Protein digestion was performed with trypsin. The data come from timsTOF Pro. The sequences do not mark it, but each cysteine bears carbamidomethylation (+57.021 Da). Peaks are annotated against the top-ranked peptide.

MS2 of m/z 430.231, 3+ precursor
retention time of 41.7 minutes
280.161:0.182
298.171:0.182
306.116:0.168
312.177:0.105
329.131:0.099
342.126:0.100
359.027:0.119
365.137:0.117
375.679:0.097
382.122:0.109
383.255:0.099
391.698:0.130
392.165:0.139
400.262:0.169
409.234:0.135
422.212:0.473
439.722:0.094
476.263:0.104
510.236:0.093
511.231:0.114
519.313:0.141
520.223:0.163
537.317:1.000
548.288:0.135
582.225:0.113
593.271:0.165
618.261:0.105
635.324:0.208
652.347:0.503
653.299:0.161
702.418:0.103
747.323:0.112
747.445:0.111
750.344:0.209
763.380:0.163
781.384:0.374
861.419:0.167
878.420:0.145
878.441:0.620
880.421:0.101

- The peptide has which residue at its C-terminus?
  The residue is lysine (K).

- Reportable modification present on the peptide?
  No, none.

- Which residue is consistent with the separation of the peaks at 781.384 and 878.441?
  A difference of 97.057 is observed; it matches proline (P), residue mass 97.053.

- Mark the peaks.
  400.262: y3 | 537.317: y4 | 652.347: y5 | 781.384: y6 | 878.441: y7 | 439.722: y7^2 | 298.171: b3 | 635.324: y5-NH3 | 763.380: y6-H2O | 861.419: y7-NH3 | 280.161: b3-H2O | 342.126: int PED

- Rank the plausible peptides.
  1. PISLPEDHRPK | firm, 99%